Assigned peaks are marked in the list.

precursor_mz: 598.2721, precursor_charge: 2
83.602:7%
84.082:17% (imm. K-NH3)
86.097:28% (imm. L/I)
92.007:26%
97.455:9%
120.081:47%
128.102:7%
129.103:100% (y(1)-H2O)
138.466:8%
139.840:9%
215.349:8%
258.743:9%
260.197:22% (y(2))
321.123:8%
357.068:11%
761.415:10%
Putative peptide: KDEC(pam)EEMLK (prob. 0.60) / another sequence or form (prob. 0.40)
Measured neutral mass: 1194.530 Da

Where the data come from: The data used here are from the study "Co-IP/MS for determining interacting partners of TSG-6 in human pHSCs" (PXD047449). Source organism: Homo sapiens. The sample: material: primary hepatic stellate cells; treatment: vehicle (PBS); time: 2 h; extract: anti-His tag co-immunoprecipitation. Protease used: trypsin. The measurements used Orbitrap Fusion as the mass spectrometer and HCD for fragmentation.